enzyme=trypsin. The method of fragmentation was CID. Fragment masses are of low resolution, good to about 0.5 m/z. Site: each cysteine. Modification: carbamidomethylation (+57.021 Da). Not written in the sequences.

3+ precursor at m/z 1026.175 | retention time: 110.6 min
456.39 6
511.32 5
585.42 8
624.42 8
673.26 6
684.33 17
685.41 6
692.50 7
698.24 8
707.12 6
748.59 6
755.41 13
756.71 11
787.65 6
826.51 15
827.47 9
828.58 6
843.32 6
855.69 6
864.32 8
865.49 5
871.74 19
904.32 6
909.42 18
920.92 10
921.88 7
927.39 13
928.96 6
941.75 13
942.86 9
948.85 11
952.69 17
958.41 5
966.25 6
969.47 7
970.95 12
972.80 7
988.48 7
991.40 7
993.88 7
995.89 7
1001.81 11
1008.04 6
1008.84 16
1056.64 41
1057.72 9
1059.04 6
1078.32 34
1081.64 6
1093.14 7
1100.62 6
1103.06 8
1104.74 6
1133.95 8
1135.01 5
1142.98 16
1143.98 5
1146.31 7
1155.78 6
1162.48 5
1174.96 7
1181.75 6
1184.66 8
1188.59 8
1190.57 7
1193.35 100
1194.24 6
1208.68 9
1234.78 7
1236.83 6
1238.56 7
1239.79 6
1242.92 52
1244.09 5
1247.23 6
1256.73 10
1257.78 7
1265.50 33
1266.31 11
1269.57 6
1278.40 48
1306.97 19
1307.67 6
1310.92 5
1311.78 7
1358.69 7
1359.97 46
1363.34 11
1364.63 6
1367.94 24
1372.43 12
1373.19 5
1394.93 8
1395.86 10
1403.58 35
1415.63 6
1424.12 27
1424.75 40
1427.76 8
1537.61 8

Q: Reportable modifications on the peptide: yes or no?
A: No, nothing to report.

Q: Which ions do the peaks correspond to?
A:
ion	m/z
y4+	456.39
y5+ +E	585.42
y8+ +NEI	941.75
y9+ +D	1056.64
y10+ +V	1155.78
y11+ +T	1256.73
y15++	864.32
y16++ +N	920.92
y17++ +V	970.95
y19++ +SQ	1078.32
y20++ +E	1142.98
y21++ +T	1193.35
y22++ +V	1242.92
y23++ +A	1278.40
y24++ +Y	1359.97
y25++ +E	1424.12
b24++	1367.94
b25++ +A	1403.58
b9-H2O+	991.40
b17-H2O++	952.69
a11+	1208.68
y8+ 13C	942.86
y9+ 13C	1057.72
y11+ 13C	1257.78

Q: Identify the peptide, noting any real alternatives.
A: TQEYAVTESQVNNIDKTVDNEIELAPR (confidence 99%)

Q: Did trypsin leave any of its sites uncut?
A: Missed sites: 1, after K16.

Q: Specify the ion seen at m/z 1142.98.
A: m/z 1142.98 is identified as y20++, representing the last 20 residues (ESQVNNIDKTVDNEIELAPR), charge 2+.